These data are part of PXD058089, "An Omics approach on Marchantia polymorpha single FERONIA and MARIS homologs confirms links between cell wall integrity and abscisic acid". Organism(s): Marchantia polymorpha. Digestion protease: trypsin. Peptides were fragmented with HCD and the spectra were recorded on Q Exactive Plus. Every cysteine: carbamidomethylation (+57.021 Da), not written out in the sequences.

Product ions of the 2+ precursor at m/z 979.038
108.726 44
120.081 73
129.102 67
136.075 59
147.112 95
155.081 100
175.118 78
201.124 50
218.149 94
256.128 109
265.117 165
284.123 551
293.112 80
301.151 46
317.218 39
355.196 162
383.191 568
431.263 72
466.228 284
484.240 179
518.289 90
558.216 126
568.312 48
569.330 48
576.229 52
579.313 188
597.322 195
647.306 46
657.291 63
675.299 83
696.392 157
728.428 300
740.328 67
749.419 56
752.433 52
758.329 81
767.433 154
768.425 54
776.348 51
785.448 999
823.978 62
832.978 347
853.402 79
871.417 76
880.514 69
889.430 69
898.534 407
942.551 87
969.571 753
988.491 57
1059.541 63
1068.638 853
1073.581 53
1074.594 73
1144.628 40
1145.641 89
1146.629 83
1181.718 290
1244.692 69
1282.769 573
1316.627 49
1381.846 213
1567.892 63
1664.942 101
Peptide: EYPGEVTIVALGPLSNVAK (confidence 99%)
Formula: C89H145N21O28
Share of listed intensity explained: 83%
Bond coverage: 15 of 18
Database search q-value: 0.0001
Protein: Inosine/uridine-preferring nucleoside hydrolase domain-containing protein (AXG93_1618s1080, A0A176VMU2)
Species: Marchantia polymorpha
Neutral mass: 1956.061 Da
Residues whose order the peaks leave open: E1-Y2, G4-E5, P13-L14
Fragment annotation:
* 129.102 = y(1)-H2O
* 136.075 = immonium Y
* 147.112 = y(1)
* 155.081 = int(PG)
* 201.124 = y(2)-NH3
* 218.149 = y(2)
* 265.117 = a(2)
* 284.123 = int(PGE)
* 293.112 = b(2)
* 301.151 = int(SNV)
* 317.218 = y(3)
* 355.196 = int(GPLS)
* 383.191 = int(PGEV)
* 431.263 = y(4)
* 484.240 = int(PGEVT)
* 518.289 = y(5)
* 558.216 = b(5)-H2O
* 576.229 = b(5)
* 597.322 = int(PGEVTI)
* 647.306 = a(6)
* 657.291 = b(6)-H2O
* 675.299 = b(6)
* 728.428 = y(7)
* 758.329 = b(7)-H2O
* 767.433 = y(8)-H2O
* 768.425 = y(8)-NH3
* 776.348 = b(7)
* 785.448 = y(8)
* 823.978 = y(17)-H2O++
* 832.978 = y(17)++
* 871.417 = b(8)-H2O
* 880.514 = y(9)-H2O
* 889.430 = b(8)
* 898.534 = y(9)
* 969.571 = y(10)
* 988.491 = b(9)
* 1059.541 = b(10)
* 1068.638 = y(11)
* 1181.718 = y(12)
* 1282.769 = y(13)
* 1381.846 = y(14)
* 1567.892 = y(16)
* 1664.942 = y(17)